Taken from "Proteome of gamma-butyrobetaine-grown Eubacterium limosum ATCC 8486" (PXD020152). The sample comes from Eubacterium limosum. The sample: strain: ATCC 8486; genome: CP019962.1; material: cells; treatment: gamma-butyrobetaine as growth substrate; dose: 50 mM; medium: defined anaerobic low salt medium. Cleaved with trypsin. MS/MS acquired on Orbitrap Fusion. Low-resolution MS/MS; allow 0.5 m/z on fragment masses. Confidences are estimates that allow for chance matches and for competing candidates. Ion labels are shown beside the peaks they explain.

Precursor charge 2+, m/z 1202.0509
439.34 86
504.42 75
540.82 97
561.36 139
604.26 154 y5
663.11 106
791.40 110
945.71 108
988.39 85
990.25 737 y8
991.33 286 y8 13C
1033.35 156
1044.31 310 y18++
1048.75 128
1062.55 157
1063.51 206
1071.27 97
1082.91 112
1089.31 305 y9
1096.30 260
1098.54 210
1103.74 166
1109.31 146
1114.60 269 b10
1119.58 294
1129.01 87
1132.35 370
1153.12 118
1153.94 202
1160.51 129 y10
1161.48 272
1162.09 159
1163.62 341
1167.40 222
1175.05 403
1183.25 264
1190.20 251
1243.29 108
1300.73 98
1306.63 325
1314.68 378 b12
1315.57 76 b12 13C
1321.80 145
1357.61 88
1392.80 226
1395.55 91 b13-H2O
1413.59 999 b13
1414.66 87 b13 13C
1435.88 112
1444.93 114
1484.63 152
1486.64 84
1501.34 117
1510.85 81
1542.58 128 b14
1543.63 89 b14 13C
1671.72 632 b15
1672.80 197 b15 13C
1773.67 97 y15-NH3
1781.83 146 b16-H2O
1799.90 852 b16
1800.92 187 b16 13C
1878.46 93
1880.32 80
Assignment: TLTPISEEKDEAVEEQPTEEE
Estimated probability: 0.99
Elemental formula: C100H159N23O45
Matched intensity: 46%
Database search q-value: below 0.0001
Observed mass: 2402.087 Da